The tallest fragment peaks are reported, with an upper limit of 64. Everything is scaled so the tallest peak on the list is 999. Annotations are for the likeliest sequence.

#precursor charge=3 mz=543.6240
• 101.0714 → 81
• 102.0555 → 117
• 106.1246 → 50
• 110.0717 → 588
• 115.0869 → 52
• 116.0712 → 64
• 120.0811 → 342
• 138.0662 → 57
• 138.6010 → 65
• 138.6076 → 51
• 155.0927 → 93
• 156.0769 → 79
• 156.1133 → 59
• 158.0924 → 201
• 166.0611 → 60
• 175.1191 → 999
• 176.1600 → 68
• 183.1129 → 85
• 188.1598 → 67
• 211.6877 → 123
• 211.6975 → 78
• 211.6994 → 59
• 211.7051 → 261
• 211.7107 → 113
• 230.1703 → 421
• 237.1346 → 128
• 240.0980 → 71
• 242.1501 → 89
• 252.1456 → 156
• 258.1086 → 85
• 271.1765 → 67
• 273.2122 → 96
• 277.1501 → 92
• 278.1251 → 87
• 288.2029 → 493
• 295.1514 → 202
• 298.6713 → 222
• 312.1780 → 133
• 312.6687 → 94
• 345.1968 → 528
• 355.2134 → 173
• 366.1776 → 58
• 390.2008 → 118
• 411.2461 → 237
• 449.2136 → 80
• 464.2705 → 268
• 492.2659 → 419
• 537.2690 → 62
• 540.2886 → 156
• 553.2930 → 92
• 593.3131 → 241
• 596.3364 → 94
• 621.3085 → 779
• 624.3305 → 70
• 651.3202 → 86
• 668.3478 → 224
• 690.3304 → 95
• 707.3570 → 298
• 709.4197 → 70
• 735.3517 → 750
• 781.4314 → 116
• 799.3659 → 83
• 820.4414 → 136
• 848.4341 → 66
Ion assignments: 175.1191 is y1 +R, 312.1780 is y2 +H, 411.2461 is y3 +V, 540.2886 is y4 +E, 668.3478 is y5 +Q, 781.4314 is y6 +L, 345.1968 is b1 +[+229.1629]-D, 492.2659 is b2 +F, 621.3085 is b3 +E, 735.3517 is b4 +N, 848.4341 is b5 +L, 158.0924 is y1-17, 295.1514 is y2-17, 651.3202 is y5-17, 464.2705 is a2, 593.3131 is a3, 707.3570 is a4, 820.4414 is a5, 237.1346 is internal-VH, 240.0980 is internal-QE-18, 242.1501 is internal-LQ, 258.1086 is internal-QE, 366.1776 is internal-EVH, 101.0714 is Q immonium, 102.0555 is E immonium, 110.0717 is H immonium, 120.0811 is F immonium, 230.1703 is cleaved tag
Best match: [+229.1629]-DFENLLQEVHR
ID confidence: high
Molecular formula: C69[13C]4H114N19[15N]O22 | Monoisotopic mass: 1627.8521 Da | Precursor error: -1.2 ppm | Cleavages seen: 10 of 10 | Measured neutral mass: 1627.850 Da | Order not shown by the fragments: none

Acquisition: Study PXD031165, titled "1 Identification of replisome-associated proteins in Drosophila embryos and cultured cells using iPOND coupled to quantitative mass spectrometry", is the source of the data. This one is from Drosophila melanogaster. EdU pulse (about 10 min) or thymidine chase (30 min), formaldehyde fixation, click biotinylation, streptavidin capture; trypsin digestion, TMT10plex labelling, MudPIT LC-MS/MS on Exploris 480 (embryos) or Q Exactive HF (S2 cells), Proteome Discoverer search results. The sample: material: whole embryos; time: 3-5 h after egg laying (post-MZT); extract: iPOND streptavidin pull-down of EdU-labelled nascent chromatin; multiplexed conditions: EdU pulse and thymidine chase replicates. Digested with trypsin. Precursor fragmentation: HCD.